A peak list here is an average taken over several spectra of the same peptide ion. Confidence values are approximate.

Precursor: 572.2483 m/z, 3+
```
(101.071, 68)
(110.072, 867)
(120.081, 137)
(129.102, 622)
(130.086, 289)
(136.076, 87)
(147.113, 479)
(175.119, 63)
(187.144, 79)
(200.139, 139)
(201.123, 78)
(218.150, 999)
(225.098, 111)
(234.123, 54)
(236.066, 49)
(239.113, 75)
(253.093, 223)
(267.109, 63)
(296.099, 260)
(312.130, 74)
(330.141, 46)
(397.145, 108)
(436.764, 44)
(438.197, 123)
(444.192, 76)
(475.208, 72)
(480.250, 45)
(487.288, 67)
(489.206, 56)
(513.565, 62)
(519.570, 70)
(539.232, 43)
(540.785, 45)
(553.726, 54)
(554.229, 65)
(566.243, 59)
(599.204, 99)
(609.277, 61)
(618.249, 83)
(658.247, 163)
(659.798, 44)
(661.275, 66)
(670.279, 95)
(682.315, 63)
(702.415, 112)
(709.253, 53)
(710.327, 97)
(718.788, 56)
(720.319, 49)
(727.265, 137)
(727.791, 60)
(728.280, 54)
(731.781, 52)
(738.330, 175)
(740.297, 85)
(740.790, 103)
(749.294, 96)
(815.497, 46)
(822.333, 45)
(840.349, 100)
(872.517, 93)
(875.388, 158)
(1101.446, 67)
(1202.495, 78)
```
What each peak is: 147.113 y1 +K; 218.150 y2 +A; 480.250 y4 +FD; 738.330 y6 +EE; 875.388 y7 +H; 438.197 y7²⁺; 659.798 y11²⁺; 710.327 y12²⁺ +T; 519.570 y13³⁺ +H; 296.099 b2 +[Carbamyl]-DH; 397.145 b3 +T; 599.204 b5 +SD; 727.265 b6 +Q; 840.349 b7 +L; 489.206 b8²⁺ +H; 553.726 b9²⁺ +E; 618.249 b10²⁺ +E; 749.294 b12²⁺ +FD; 129.102 y1-H2O; 130.086 y1-NH3; 200.139 y2-H2O; 201.123 y2-NH3; 720.319 y6-H2O; 709.253 b6-H2O; 822.333 b7-H2O; 740.297 b12-H2O²⁺; 740.790 b12-NH3²⁺; 566.243 parent-H2O³⁺; 239.113 int. HT; 267.109 int. HE; 101.071 imm. Q; 110.072 imm. H; 120.081 imm. F; 554.229 b9²⁺ M+1; 728.280 b6 M+1
Top candidate: [Carbamyl]-DHTSDQLHEEFDAK
Estimated probability: 99%
Other possibilities: none close
Chemical formula: C71H103N21O29; Calculated mass: 1713.7231 Da; Intensity explained: 73%; Backbone bonds with an ion: 11 of 13; Source protein: Lysine--tRNA ligase, heat inducible (lysU, P0A8N5); Location: 43-56

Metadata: The origin of the sample is Escherichia coli. Frag. method: HCD.